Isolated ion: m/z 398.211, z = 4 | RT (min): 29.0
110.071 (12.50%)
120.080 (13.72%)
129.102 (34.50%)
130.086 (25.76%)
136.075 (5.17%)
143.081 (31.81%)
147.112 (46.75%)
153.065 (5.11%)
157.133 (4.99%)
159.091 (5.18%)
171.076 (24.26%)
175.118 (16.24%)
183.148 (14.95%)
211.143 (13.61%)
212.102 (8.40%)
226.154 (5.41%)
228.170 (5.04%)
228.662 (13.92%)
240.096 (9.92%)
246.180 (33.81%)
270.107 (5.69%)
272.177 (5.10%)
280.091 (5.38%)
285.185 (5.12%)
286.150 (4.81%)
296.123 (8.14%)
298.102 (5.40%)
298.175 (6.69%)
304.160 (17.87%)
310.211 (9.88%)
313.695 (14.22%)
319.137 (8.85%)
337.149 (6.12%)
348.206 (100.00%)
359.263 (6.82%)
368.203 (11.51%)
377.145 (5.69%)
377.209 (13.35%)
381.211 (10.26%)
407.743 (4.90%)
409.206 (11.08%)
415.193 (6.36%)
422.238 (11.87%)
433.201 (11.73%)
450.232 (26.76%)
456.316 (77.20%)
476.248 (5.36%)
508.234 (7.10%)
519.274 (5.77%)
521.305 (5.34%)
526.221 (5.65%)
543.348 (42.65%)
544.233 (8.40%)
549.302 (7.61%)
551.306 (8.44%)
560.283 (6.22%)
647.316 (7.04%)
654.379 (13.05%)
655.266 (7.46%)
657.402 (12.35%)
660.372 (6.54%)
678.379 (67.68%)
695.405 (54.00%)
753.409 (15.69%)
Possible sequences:
#1 KPSYKPLSQQEER, 90%
Modified residues: none | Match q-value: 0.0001 | Protein match: Acyl protein synthase/acyl-CoA reductase RfbN (VC_0251, Q9KV99) | Protein positions: 377-389 | Protein's organism: Vibrio cholerae | Observed mass: 1588.815 Da | Order not fixed by the main ion series: K1-P2, S3-Y4, K5-L7, S8-Q10
Peak labels: y(1) = 175.118 | y(2) = 304.160 | y(3) = 433.201 | b(2) = 226.154 | b(4) = 476.248 | b(7)^2 = 407.743 | y(2)-H2O = 286.150 | y(3)-H2O = 415.193 | y(4)-NH3 = 544.233 | Imm-Y = 136.075

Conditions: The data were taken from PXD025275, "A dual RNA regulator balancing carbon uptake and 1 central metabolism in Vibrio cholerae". The sample comes from Vibrio cholerae O1 biovar El Tor str. N16961. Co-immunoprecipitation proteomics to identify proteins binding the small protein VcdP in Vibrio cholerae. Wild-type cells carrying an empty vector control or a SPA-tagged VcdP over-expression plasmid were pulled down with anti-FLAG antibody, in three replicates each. Proteolytic enzyme: trypsin. Data were collected with HCD fragmentation on Q Exactive Plus.